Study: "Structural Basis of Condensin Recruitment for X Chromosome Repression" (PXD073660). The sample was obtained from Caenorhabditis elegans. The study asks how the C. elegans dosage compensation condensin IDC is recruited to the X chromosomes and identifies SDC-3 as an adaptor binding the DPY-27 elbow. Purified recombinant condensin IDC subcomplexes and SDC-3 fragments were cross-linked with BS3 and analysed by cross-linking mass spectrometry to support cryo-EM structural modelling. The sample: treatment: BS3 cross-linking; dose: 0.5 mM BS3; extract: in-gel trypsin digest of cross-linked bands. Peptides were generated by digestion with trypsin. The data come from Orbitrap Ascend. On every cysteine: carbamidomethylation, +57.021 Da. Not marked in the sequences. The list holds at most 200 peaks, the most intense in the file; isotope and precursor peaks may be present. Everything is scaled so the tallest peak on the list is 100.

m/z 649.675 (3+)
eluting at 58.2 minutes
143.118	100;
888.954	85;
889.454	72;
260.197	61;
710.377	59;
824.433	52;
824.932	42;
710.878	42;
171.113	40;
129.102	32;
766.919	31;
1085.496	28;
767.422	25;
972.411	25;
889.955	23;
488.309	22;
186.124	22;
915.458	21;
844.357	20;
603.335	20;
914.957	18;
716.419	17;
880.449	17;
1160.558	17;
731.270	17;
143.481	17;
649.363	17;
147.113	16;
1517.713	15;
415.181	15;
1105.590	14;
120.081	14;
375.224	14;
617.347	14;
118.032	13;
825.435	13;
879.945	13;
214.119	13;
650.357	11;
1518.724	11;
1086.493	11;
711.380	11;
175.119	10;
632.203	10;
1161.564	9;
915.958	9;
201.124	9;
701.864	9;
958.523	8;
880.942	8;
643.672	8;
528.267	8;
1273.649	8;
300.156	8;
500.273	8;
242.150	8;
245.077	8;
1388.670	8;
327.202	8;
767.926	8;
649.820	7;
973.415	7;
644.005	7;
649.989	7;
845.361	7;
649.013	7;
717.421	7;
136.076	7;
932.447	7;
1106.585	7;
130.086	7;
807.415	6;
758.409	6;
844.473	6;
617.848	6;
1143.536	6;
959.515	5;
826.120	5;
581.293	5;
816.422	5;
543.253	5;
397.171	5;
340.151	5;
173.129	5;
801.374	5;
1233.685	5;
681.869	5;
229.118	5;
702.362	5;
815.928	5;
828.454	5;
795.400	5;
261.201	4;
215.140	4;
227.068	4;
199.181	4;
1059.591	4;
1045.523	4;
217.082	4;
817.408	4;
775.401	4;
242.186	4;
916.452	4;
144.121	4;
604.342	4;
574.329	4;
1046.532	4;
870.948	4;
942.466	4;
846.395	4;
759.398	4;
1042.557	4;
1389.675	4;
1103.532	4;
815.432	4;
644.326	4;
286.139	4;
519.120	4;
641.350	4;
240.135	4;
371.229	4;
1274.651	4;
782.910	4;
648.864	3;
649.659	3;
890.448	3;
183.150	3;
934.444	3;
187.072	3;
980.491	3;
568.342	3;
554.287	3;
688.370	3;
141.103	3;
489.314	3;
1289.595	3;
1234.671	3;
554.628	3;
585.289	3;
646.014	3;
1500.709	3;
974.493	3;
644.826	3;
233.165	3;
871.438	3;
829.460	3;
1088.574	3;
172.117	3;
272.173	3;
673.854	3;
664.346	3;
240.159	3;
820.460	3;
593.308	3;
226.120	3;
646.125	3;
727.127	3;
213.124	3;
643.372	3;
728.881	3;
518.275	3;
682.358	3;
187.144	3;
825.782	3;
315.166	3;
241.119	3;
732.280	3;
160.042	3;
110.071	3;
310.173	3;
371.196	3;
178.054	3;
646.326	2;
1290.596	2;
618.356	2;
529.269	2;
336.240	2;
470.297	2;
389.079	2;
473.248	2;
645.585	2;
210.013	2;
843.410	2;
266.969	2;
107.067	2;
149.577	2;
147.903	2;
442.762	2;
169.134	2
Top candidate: GIEDLGEKFNQLDLDLK [99%]
Modified residues: none; Calculated monoisotopic mass: 1945.9997 Da; Explained intensity: 61%; Bond coverage: 15 of 16; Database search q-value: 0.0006; Protein match: Mitotic chromosome and X-chromosome-associated protein mix-1 (mix-1, Q09591); Location: 260-276; Species: Caenorhabditis elegans; Neutral mass: 1946.003 Da
Identified fragments:
y(1) 147.113
y(2) 260.197
y(3) 375.224
y(4) 488.309
y(5) 603.335
y(6) 716.419
y(7) 844.473
y(8) 958.523
y(9) 1105.590
y(10) 1233.685
y(10)++ 617.347
y(11)++ 681.869
y(12)++ 710.377
y(13)++ 766.919
y(14)++ 824.433
y(15)++ 888.954
b(2) 171.113
b(3) 300.156
b(4) 415.181
b(5) 528.267
b(6) 585.289
b(10) 1103.532
y(1)-H2O 129.102
y(1)-NH3 130.086
y(2)-H2O 242.186
y(4)-H2O 470.297
y(12)-NH3++ 701.864
y(13)-NH3++ 758.409
y(14)-H2O++ 815.432
y(14)-NH3++ 815.928
y(15)-H2O++ 879.945
y(15)-NH3++ 880.449
b(4)-H2O 397.171
a(2) 143.118
a(5) 500.273
p-H2O+++ 643.672
internal-GE 187.072
internal-DL-CO 201.124
internal-ED-CO 217.082
internal-ED-H2O 227.068
internal-DL 229.118
internal-QL 242.150
internal-ED 245.077
internal-DLG 286.139
internal-GEK 315.166
internal-KFNQ 518.275
Imm-F 120.081
a(2) 13C 144.121
b(2) 13C 172.117
y(2) 13C 261.201
y(4) 13C 489.314
b(5) 13C 529.269
y(5) 13C 604.342
y(10)++ 13C 617.848
p-H2O+++ 13C 644.005
y(12)-NH3++ 13C 702.362
y(12)++ 13C 710.878
y(12)++ 13C2 711.380
y(6) 13C 717.421
y(13)++ 13C 767.422
y(13)++ 13C2 767.926
y(14)-NH3++ 13C 816.422
y(14)++ 13C 824.932
y(14)++ 13C2 825.435
y(15)++ 13C 889.454
y(15)++ 13C2 889.955
y(9) 13C 1106.585